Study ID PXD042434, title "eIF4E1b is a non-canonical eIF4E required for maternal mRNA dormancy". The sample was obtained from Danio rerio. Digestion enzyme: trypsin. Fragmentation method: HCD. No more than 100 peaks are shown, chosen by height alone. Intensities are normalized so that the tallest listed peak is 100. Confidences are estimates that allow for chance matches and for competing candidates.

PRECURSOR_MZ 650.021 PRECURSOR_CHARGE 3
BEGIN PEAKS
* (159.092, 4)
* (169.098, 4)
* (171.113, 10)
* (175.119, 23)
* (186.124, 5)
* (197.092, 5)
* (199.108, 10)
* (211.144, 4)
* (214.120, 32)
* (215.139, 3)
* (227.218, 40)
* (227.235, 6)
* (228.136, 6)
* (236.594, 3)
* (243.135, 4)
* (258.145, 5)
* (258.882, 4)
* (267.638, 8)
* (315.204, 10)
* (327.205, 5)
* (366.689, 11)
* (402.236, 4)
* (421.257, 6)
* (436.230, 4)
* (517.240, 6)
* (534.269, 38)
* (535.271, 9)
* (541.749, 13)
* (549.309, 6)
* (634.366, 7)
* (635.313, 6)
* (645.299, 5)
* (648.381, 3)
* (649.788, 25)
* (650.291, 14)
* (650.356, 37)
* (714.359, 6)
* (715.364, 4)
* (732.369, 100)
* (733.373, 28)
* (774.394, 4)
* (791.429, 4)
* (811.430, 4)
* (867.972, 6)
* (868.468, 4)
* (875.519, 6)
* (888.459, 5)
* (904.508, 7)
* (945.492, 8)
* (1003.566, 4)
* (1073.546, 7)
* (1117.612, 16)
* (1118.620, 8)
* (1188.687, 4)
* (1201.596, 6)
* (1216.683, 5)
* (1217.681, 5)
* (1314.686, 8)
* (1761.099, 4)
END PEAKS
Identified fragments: y6 (732.369) | y4 (534.269) | b2 (214.120) | y6 iso1 (733.373) | y1 (175.119) | b11 (1117.612) | y6++ (366.689) | internal-PT (199.108) | internal-LG (171.113) | y4 iso1 (535.271) | y4++ (267.638) | b11 iso1 (1118.620) | y12 (1314.686) | y9 (945.492) | b6 (634.366) | y10 (1073.546) | y11 (1201.596) | y6-H2O (714.359) | y5 (635.313) | y16++ (867.972) | internal-ILGH (421.257) | internal-NI (228.136) | y4-NH3 (517.240) | b8 (875.519) | b2-NH3 (197.092) | b3 (327.205) | y8 (888.459) | b12 (1216.683) | a2 (186.124) | b12 iso1 (1217.681) | a12 (1188.687) | internal-GHLQ (436.230) | y15++ (811.430) | y16++ iso1 (868.468) | y6-H2O iso1 (715.364) | b9 (1003.566)
What it could be:
- VNILGHLQQGGVPTPFDR, probability 99%
Mods: none
Monoisotopic mass: 1947.0326 Da
Matched intensity: 67%
Cleavages seen: 12 of 17
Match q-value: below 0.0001
Protein: ATP-dependent 6-phosphofructokinase (pfkla, E7F9M6)
Location: 655-672
Taxon: Danio rerio
Measured neutral mass: 1947.041 Da